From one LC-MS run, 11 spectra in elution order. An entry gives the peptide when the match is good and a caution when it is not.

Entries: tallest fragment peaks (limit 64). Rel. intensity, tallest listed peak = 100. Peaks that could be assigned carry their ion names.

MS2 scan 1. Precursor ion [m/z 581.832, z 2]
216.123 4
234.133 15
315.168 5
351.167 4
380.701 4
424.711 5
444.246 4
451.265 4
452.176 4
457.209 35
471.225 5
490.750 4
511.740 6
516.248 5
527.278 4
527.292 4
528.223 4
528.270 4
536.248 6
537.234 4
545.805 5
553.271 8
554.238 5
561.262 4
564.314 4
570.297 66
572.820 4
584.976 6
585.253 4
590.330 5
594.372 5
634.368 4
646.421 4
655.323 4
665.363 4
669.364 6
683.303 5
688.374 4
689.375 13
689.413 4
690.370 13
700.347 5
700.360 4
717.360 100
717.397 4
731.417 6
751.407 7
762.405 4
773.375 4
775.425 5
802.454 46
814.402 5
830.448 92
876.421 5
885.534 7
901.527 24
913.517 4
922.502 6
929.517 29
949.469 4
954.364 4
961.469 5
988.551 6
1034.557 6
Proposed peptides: no confident match

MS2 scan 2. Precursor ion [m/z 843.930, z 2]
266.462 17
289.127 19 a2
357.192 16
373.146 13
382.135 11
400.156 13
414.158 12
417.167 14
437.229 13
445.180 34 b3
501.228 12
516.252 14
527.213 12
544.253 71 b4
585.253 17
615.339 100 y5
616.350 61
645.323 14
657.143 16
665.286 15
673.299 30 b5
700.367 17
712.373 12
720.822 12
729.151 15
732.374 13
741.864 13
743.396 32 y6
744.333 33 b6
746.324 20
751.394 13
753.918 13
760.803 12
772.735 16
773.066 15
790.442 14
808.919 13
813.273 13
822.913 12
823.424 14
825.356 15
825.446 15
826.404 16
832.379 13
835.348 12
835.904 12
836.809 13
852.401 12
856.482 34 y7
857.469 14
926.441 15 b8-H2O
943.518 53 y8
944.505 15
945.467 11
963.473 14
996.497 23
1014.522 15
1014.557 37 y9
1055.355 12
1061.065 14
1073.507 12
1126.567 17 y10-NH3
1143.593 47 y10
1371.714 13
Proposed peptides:
* [+57.0215]-MQQVEASLQPETLR (prob. 70%)

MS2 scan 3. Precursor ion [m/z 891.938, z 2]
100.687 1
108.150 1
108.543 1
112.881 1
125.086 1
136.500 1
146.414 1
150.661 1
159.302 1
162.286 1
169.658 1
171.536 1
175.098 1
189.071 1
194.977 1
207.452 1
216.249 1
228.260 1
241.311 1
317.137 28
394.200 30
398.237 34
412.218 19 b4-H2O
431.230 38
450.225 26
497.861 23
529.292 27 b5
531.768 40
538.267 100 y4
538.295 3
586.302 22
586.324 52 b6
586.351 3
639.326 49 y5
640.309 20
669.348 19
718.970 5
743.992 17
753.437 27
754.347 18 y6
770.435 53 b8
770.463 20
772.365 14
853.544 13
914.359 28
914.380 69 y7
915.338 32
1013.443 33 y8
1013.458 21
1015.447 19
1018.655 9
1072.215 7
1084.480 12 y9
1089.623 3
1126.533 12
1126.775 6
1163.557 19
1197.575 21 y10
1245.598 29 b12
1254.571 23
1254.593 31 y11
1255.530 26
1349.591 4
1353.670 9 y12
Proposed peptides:
* [+57.0215]-TTGLVGLAVC[+57.0215]DTPHER (prob. 75%)

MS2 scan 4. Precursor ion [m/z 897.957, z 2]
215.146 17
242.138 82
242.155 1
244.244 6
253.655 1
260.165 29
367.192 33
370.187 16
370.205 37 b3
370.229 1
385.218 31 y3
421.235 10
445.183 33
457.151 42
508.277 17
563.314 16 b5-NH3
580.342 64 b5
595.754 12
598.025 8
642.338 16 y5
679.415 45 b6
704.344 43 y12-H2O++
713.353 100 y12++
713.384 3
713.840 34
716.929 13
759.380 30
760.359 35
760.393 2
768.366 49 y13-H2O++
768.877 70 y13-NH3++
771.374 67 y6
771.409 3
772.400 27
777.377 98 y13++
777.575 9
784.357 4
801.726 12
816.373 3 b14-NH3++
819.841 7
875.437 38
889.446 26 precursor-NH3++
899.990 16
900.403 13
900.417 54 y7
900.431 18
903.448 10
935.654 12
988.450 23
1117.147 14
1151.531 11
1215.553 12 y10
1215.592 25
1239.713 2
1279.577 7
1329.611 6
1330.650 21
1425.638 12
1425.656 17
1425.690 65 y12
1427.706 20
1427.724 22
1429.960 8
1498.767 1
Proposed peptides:
* [+57.0215]-ALQPIVSEEEWAHTK (prob. 70%)

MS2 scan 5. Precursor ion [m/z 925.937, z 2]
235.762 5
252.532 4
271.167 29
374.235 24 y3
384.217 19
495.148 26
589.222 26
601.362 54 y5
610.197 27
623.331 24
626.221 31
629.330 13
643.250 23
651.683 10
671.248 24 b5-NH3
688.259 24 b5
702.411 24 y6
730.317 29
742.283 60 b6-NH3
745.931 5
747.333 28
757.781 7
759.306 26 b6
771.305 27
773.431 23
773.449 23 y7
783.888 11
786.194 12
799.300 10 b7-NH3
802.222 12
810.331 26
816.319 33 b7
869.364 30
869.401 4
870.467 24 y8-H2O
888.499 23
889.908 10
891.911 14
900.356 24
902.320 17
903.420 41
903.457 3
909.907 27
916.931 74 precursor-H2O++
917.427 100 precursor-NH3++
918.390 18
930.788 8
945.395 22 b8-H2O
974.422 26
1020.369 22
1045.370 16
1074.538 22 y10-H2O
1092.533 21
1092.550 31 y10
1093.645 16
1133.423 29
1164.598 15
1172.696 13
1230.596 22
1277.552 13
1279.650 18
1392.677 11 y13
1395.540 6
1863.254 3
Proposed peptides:
* [+57.0215]-QLC[+57.0215]DNAGFDATNILNK (prob. 75%)

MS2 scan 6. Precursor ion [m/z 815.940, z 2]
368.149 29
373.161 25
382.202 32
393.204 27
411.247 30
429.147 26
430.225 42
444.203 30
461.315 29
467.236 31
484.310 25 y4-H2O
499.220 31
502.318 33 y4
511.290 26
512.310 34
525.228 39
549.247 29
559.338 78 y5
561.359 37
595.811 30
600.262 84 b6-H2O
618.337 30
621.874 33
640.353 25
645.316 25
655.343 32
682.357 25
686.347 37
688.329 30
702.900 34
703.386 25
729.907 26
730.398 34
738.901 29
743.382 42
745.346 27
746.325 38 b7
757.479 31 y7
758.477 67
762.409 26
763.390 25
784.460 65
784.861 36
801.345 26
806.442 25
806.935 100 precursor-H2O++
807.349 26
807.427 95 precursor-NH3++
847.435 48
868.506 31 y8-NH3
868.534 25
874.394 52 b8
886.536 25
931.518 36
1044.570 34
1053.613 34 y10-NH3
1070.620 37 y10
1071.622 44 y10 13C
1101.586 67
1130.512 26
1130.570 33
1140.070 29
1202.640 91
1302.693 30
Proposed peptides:
* [+57.0215]-VTDSTGQQVVGELLK (prob. 40%)

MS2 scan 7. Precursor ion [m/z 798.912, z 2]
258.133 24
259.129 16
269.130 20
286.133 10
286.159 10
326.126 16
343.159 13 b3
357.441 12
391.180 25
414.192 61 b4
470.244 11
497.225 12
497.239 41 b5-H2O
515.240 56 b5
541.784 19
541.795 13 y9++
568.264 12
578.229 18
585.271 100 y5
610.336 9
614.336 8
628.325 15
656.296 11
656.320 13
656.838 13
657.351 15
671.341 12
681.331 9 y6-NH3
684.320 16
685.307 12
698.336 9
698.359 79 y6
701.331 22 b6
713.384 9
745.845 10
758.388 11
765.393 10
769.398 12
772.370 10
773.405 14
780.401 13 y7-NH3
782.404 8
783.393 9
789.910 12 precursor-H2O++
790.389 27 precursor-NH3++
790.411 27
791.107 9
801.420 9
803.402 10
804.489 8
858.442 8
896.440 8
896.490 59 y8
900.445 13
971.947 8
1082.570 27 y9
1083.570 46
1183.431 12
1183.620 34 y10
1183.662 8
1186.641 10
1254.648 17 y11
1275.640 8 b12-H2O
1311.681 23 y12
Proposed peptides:
* [+57.0215]-DLGATWVVLGHSER (prob. 75%)

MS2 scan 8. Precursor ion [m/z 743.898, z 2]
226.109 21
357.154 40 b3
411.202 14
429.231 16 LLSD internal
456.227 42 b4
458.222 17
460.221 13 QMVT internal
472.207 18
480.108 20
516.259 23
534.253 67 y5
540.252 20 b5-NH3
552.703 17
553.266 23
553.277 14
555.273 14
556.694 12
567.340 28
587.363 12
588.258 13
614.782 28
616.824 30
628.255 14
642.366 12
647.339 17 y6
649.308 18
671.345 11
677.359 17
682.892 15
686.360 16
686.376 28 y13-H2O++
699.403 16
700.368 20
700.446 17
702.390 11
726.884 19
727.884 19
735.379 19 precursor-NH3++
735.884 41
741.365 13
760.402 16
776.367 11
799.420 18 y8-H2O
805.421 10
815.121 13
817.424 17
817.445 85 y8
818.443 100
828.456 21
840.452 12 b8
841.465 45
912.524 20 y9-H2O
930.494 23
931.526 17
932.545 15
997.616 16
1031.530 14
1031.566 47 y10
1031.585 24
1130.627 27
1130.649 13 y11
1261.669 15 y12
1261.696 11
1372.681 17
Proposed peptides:
* PQMVTLGLLSDQGK (prob. 75%)

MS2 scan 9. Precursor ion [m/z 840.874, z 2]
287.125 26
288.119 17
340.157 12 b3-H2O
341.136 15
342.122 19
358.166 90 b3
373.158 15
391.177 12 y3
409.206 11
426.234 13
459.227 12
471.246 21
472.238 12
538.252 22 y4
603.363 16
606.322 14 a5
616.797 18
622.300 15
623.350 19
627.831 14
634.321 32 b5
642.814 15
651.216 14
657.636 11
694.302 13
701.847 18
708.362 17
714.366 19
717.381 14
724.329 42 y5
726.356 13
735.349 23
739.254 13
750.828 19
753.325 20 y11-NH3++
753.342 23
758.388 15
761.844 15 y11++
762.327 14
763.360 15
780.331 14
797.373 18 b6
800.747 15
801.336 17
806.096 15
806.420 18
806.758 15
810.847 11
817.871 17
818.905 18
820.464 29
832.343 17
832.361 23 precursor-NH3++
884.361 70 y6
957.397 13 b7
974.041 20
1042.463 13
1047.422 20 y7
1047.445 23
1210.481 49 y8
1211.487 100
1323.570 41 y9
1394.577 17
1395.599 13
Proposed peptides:
* [+57.0215]-TQAIYYC[+57.0215]WFEDK (prob. 90%)
Mods: carbamidomethylation on the N-terminus and carbamidomethylation on C7; Chemical formula: C78H105N17O23S; Theoretical neutral mass: 1679.7290 Da; Source protein: Cilia- and flagella-associated protein 251 (Cfap251, E9Q743); Position in protein: 565-576; Organism: Mus musculus

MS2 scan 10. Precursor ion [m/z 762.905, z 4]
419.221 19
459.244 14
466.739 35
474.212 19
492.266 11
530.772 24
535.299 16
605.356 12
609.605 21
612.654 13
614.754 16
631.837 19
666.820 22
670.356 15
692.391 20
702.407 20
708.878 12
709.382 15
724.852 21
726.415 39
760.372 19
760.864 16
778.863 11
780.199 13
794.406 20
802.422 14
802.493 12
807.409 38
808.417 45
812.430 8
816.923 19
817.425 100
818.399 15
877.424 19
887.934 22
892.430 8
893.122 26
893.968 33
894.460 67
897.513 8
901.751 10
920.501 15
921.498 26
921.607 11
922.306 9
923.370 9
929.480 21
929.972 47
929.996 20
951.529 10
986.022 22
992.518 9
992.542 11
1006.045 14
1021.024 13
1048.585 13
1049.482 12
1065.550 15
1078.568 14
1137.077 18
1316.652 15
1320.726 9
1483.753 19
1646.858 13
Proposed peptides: unidentified

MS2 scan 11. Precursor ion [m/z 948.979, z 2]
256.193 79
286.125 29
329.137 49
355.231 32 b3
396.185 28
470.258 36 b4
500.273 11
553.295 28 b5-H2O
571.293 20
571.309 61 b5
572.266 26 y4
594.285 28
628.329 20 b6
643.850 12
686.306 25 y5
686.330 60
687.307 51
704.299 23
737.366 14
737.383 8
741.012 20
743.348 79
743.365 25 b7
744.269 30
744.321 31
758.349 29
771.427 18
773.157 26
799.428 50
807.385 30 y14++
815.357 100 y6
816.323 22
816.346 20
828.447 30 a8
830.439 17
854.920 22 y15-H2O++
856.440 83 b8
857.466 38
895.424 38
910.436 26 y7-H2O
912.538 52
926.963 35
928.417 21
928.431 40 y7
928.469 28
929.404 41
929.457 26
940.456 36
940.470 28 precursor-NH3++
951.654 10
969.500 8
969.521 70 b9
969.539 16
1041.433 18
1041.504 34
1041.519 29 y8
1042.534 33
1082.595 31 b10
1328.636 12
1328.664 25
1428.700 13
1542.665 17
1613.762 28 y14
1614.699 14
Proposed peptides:
* [+57.0215]-LLADTGDLILENFYDK (prob. 75%)

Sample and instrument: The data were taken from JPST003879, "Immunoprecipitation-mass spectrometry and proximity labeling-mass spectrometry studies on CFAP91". The sample was sourced from Mus musculus. The study asks which proteins interact with or lie close to the radial spoke 3 protein CFAP91 in mouse testis and sperm. Testis lysates from wild-type mice and from Cfap91 knockout mice rescued with a CFAP91-BioID2-3xFLAG transgene were immunoprecipitated with anti-FLAG. Sperm from the same genotypes were biotin-labelled and streptavidin pull-downs were analysed by LC-MS/MS. Experimental condition: method: nanoLC-MS/MS, timsTOF Pro. Cleavage enzyme: trypsin.